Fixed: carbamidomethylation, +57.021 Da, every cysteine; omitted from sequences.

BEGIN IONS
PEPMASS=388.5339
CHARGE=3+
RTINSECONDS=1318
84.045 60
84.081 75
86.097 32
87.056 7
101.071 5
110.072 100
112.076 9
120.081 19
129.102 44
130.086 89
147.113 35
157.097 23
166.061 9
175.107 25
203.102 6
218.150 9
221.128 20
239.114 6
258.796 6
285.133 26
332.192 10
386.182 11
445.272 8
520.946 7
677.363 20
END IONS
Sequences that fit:
1. TTFHTMLNAK, probability 99%
PTMs: none | Theoretical neutral mass: 1162.5805 Da | Precursor mass error: -0.5 ppm | Bonds covered: 6 of 9 | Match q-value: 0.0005 | Residues the ladder does not order: F3-H4, T5-M6
What each peak is: 84.081 -> imm K-NH3, 86.097 -> imm L/I, 87.056 -> imm N, 110.072 -> imm H, 120.081 -> imm F, 129.102 -> y1-H2O+, 130.086 -> y1-NH3+, 147.113 -> y1+, 175.107 -> a2+, 203.102 -> b2+, 218.150 -> y2+, 239.114 -> HT internal, 285.133 -> FH internal, 332.192 -> y3+, 386.182 -> TFH internal, 445.272 -> y4+, 677.363 -> y6+

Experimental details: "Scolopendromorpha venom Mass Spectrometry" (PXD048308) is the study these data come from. Whole venoms from individual scolopendromorph centipedes were digested with trypsin and analysed by LC-MS/MS to characterise venom protein composition. Each individual venom sample was injected in technical triplicate, with spiked E. coli protein standards for label-free quantification. The enzyme used for digestion was trypsin. What were the spectra measured on? Q Exactive HF.